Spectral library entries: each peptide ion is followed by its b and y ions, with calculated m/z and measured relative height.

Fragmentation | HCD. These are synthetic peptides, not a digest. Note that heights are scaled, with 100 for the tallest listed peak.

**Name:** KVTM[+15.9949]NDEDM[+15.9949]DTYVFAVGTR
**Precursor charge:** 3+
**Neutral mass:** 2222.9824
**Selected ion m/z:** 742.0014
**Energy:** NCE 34
m/z: 175.119 Int.: 38 y1; m/z: 228.171 Int.: 7 b2; m/z: 276.167 Int.: 5 y2; m/z: 329.218 Int.: 4 b3; m/z: 333.188 Int.: 25 y3; m/z: 432.257 Int.: 21 y4; m/z: 503.294 Int.: 42 y5; m/z: 548.718 Int.: 3 b9²⁺;
m/z: 590.297 Int.: 3 b5; m/z: 606.231 Int.: 5 b10²⁺; m/z: 650.362 Int.: 100 y6; m/z: 656.755 Int.: 11 b11²⁺; m/z: 705.324 Int.: 9 b6; m/z: 749.430 Int.: 55 y7; m/z: 834.366 Int.: 3 b7; m/z: 912.494 Int.: 35 y8;
m/z: 949.393 Int.: 15 b8; m/z: 1013.541 Int.: 7 y9; m/z: 1096.429 Int.: 4 b9; m/z: 1128.568 Int.: 4 y10; m/z: 1211.455 Int.: 3 b10

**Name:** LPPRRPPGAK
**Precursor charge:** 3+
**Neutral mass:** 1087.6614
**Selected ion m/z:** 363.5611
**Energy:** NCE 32
m/z: 147.113 Int.: 44 y1; m/z: 211.144 Int.: 11 b2; m/z: 436.267 Int.: 12 b8²⁺; m/z: 439.770 Int.: 33 y8²⁺; m/z: 469.277 Int.: 12 y5; m/z: 471.785 Int.: 17 b9²⁺; m/z: 488.296 Int.: 100 y9²⁺

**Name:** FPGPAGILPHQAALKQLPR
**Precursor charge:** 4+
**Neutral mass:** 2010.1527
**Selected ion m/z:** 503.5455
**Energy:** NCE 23
m/z: 175.119 Int.: 1 y1; m/z: 245.128 Int.: 25 b2; m/z: 257.161 Int.: 5 y4²⁺; m/z: 272.172 Int.: 8 y2; m/z: 302.150 Int.: 9 b3; m/z: 321.208 Int.: 5 y5²⁺; m/z: 385.256 Int.: 8 y3; m/z: 420.251 Int.: 40 y11³⁺;
m/z: 448.787 Int.: 5 y8²⁺; m/z: 457.945 Int.: 7 y12³⁺; m/z: 512.817 Int.: 7 y9²⁺; m/z: 513.314 Int.: 29 y4; m/z: 514.647 Int.: 11 y14³⁺; m/z: 527.261 Int.: 7 b6; m/z: 538.326 Int.: 9 y15³⁺; m/z: 542.975 Int.: 2 b16³⁺;
m/z: 558.303 Int.: 2 b11²⁺; m/z: 570.677 Int.: 37 y16³⁺; m/z: 581.346 Int.: 15 y10²⁺; m/z: 589.684 Int.: 100 y17³⁺; m/z: 622.035 Int.: 56 y18³⁺; m/z: 629.341 Int.: 19 b13²⁺; m/z: 629.873 Int.: 88 y11²⁺; m/z: 640.345 Int.: 32 b7;
m/z: 685.883 Int.: 9 b14²⁺; m/z: 686.415 Int.: 25 y12²⁺; m/z: 742.957 Int.: 3 y13²⁺; m/z: 749.930 Int.: 9 b15²⁺; m/z: 753.429 Int.: 11 b8; m/z: 771.467 Int.: 15 y14²⁺; m/z: 806.986 Int.: 11 y15²⁺

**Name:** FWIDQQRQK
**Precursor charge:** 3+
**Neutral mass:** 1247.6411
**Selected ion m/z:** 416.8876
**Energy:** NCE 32
m/z: 147.113 Int.: 10 y1; m/z: 275.171 Int.: 2 y2; m/z: 334.155 Int.: 18 b2; m/z: 344.198 Int.: 28 y5²⁺; m/z: 401.712 Int.: 57 y6²⁺; m/z: 431.272 Int.: 11 y3; m/z: 458.254 Int.: 79 y7²⁺; m/z: 551.294 Int.: 27 y8²⁺;
m/z: 559.331 Int.: 23 y4; m/z: 562.266 Int.: 1 b4; m/z: 687.390 Int.: 45 y5; m/z: 802.417 Int.: 100 y6; m/z: 915.501 Int.: 18 y7; m/z: 974.484 Int.: 1 b7

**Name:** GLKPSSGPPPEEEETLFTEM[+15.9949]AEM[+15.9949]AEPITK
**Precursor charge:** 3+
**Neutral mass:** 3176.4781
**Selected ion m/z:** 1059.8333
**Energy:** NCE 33
m/z: 147.113 Int.: 8 y1; m/z: 248.160 Int.: 38 y2; m/z: 299.208 Int.: 3 b3; m/z: 361.245 Int.: 5 y3; m/z: 458.297 Int.: 100 y4; m/z: 587.340 Int.: 8 y5; m/z: 627.346 Int.: 7 b7; m/z: 658.377 Int.: 10 y6;
m/z: 724.399 Int.: 4 b8; m/z: 768.365 Int.: 4 b15²⁺; m/z: 805.412 Int.: 10 y7; m/z: 821.452 Int.: 6 b9; m/z: 934.455 Int.: 13 y8; m/z: 1005.492 Int.: 17 y9; m/z: 1047.547 Int.: 6 b11; m/z: 1152.527 Int.: 10 y10;
m/z: 1176.589 Int.: 5 b12; m/z: 1281.570 Int.: 7 y11; m/z: 1305.632 Int.: 7 b13; m/z: 1382.618 Int.: 11 y12; m/z: 1434.675 Int.: 4 b14; m/z: 1465.670 Int.: 9 b27²⁺; m/z: 1529.686 Int.: 10 y13; m/z: 1535.722 Int.: 6 b15;
m/z: 1648.807 Int.: 8 b16; m/z: 1795.875 Int.: 5 b17

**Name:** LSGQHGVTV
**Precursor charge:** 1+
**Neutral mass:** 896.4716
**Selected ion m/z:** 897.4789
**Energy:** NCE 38
m/z: 201.123 Int.: 37 b2; m/z: 219.134 Int.: 13 y2; m/z: 258.145 Int.: 10 b3; m/z: 386.203 Int.: 13 b4; m/z: 512.283 Int.: 40 y5; m/z: 523.262 Int.: 29 b5; m/z: 580.284 Int.: 100 b6; m/z: 679.352 Int.: 27 b7;
m/z: 697.363 Int.: 6 y7; m/z: 784.395 Int.: 4 y8

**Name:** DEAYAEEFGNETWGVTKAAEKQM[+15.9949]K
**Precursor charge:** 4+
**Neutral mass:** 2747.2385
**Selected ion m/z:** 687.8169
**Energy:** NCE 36
m/z: 147.113 Int.: 53 y1; m/z: 184.105 Int.: 2 y4³⁺; m/z: 245.077 Int.: 100 b2; m/z: 294.148 Int.: 8 y2; m/z: 316.114 Int.: 49 b3; m/z: 422.207 Int.: 3 y3; m/z: 475.260 Int.: 5 y8²⁺; m/z: 479.177 Int.: 5 b4;
m/z: 525.784 Int.: 5 y9²⁺; m/z: 550.214 Int.: 4 b5; m/z: 550.302 Int.: 6 y4; m/z: 575.318 Int.: 5 y10²⁺; m/z: 603.829 Int.: 20 y11²⁺; m/z: 679.344 Int.: 7 y5; m/z: 696.869 Int.: 15 y12²⁺; m/z: 747.393 Int.: 12 y13²⁺;
m/z: 750.381 Int.: 6 y6; m/z: 811.914 Int.: 8 y14²⁺; m/z: 821.419 Int.: 9 y7; m/z: 868.935 Int.: 10 y15²⁺; m/z: 897.446 Int.: 19 y16²⁺; m/z: 970.980 Int.: 9 y17²⁺; m/z: 1050.561 Int.: 6 y9; m/z: 1100.023 Int.: 3 y19²⁺;
m/z: 1206.651 Int.: 6 y11

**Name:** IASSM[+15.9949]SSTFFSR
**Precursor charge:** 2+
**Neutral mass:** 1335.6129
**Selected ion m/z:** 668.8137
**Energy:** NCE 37
m/z: 175.119 Int.: 16 y1; m/z: 185.128 Int.: 48 b2; m/z: 262.151 Int.: 18 y2; m/z: 272.160 Int.: 7 b3; m/z: 359.193 Int.: 1 b4; m/z: 409.219 Int.: 21 y3; m/z: 489.721 Int.: 3 y8²⁺; m/z: 506.228 Int.: 1 b5;
m/z: 556.288 Int.: 23 y4; m/z: 657.336 Int.: 32 y5; m/z: 744.367 Int.: 44 y6; m/z: 831.400 Int.: 100 y7; m/z: 978.435 Int.: 11 y8; m/z: 1065.467 Int.: 7 y9; m/z: 1152.499 Int.: 12 y10; m/z: 1223.536 Int.: 6 y11

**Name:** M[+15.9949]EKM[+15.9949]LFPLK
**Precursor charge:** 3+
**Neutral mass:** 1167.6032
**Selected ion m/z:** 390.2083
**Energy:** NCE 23
m/z: 147.113 Int.: 19 y1; m/z: 179.128 Int.: 8 y3²⁺; m/z: 252.663 Int.: 3 y4²⁺; m/z: 260.197 Int.: 10 y2; m/z: 276.611 Int.: 5 b4²⁺; m/z: 277.085 Int.: 2 b2; m/z: 309.205 Int.: 1 y5²⁺; m/z: 333.153 Int.: 6 b5²⁺;
m/z: 357.250 Int.: 100 y3; m/z: 382.722 Int.: 1 y6²⁺; m/z: 405.180 Int.: 5 b3; m/z: 406.688 Int.: 3 b6²⁺; m/z: 446.770 Int.: 4 y7²⁺; m/z: 455.214 Int.: 1 b7²⁺; m/z: 504.318 Int.: 15 y4; m/z: 511.291 Int.: 3 y8²⁺;
m/z: 552.216 Int.: 11 b4; m/z: 617.402 Int.: 4 y5; m/z: 665.300 Int.: 32 b5; m/z: 764.438 Int.: 1 y6; m/z: 812.368 Int.: 3 b6

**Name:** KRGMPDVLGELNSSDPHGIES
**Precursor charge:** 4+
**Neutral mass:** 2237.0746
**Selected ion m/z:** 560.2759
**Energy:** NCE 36
m/z: 106.050 Int.: 63 y1; m/z: 229.120 Int.: 6 b6³⁺; m/z: 235.092 Int.: 4 y2; m/z: 285.203 Int.: 2 b2; m/z: 285.663 Int.: 1 b5²⁺; m/z: 343.176 Int.: 29 b6²⁺; m/z: 392.710 Int.: 38 b7²⁺; m/z: 449.252 Int.: 31 b8²⁺;
m/z: 464.704 Int.: 1 y9²⁺; m/z: 466.578 Int.: 2 b13³⁺; m/z: 473.265 Int.: 9 b4; m/z: 477.763 Int.: 21 b9²⁺; m/z: 542.284 Int.: 100 b10²⁺; m/z: 570.318 Int.: 1 b5; m/z: 598.826 Int.: 27 b11²⁺; m/z: 639.310 Int.: 41 y6;
m/z: 655.848 Int.: 13 b12²⁺; m/z: 685.345 Int.: 23 b6; m/z: 699.364 Int.: 3 b13²⁺; m/z: 754.337 Int.: 5 y7; m/z: 784.413 Int.: 21 b7; m/z: 800.393 Int.: 4 b15²⁺; m/z: 841.369 Int.: 6 y8; m/z: 897.497 Int.: 10 b8;
m/z: 928.401 Int.: 7 y9; m/z: 954.519 Int.: 5 b9; m/z: 1042.444 Int.: 2 y10; m/z: 1083.562 Int.: 9 b10

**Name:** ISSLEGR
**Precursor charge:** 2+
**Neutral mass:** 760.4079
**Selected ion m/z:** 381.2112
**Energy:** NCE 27
m/z: 175.119 Int.: 2 y1; m/z: 201.123 Int.: 18 b2; m/z: 232.140 Int.: 11 y2; m/z: 237.637 Int.: 1 y4²⁺; m/z: 281.153 Int.: 1 y5²⁺; m/z: 288.155 Int.: 1 b3; m/z: 324.669 Int.: 1 y6²⁺; m/z: 361.183 Int.: 14 y3;
m/z: 474.267 Int.: 10 y4; m/z: 561.299 Int.: 70 y5; m/z: 648.331 Int.: 100 y6